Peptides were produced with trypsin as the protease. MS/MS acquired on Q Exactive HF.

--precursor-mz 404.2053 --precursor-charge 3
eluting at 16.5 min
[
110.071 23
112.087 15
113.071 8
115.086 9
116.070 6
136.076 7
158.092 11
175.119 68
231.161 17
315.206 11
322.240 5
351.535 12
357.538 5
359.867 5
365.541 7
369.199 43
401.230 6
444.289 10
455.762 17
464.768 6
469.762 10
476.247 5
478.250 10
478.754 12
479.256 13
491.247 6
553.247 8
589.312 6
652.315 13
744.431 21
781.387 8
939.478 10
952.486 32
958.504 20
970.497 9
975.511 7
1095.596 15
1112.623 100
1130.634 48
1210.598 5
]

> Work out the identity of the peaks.
y1 175.119, y3 369.199, b1²⁺ 231.161, y1-NH3 158.092, y5-H3PO4 553.247, y6-H3PO4 652.315, b3-H3PO4²⁺ 315.206, b4-H3PO4 744.431, b5-H3PO4²⁺ 401.230, b6-H3PO4²⁺ 469.762, prec 1210.598, immonium H 110.071, immonium R-NH3 112.087

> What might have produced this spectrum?
[TMTpro]-RVS[Phospho]DGHR (prob. 0.99)

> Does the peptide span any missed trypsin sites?
1, C-terminal to R1.

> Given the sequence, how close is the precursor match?
Calc. m/z 404.2053, error 0.0 ppm.

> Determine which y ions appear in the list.
y1 and y3.